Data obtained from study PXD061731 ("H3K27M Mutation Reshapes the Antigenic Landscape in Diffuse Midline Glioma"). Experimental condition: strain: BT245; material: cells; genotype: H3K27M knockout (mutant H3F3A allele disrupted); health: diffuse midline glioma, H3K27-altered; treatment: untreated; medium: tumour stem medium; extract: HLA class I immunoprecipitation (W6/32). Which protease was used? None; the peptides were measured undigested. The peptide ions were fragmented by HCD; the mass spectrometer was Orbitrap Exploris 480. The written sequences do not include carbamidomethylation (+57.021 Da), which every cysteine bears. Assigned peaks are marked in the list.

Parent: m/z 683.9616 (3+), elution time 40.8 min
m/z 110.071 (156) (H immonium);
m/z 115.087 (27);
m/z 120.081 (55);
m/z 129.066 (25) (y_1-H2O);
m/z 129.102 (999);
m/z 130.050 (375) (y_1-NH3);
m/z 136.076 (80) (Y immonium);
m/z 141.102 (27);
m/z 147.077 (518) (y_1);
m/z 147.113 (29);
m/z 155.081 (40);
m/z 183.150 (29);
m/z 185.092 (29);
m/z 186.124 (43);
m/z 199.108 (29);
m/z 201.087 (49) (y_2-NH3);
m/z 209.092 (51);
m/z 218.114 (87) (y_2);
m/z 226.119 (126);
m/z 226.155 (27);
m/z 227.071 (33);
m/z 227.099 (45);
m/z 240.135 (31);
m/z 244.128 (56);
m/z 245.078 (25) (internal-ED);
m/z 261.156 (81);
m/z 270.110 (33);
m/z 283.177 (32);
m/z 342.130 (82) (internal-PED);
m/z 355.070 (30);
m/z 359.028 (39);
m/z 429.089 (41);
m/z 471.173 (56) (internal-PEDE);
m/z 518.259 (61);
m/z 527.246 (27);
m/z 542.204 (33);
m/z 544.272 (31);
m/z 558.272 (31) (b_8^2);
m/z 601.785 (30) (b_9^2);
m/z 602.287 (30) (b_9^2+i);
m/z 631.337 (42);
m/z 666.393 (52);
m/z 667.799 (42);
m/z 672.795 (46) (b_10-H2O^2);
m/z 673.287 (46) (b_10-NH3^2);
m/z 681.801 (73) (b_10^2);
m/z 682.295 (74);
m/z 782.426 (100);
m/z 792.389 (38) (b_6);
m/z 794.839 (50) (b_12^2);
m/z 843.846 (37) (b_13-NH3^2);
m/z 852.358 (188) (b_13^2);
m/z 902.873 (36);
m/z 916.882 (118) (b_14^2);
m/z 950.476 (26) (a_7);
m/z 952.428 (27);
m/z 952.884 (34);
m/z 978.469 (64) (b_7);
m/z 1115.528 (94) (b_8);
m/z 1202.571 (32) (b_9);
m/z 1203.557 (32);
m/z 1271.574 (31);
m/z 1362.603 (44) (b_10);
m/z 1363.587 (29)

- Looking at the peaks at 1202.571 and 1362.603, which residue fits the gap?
  Here the gap is 160.032, a match for cysteine (C) with carbamidomethylation with its residue mass of 160.031.

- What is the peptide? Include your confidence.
    YEERLTWHSCPEDEAQ (very high)

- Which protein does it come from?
  Chromobox protein homolog 3 (CBX3, Q13185), residues 168 to 183.

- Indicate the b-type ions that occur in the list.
  b6, b7, b8, b9, b10, b12, b13 and b14.

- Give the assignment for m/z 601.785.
  The annotation at m/z 601.785 is b_9^2, which stands for the first 9 residues (YEERLTWHS), charge 2+.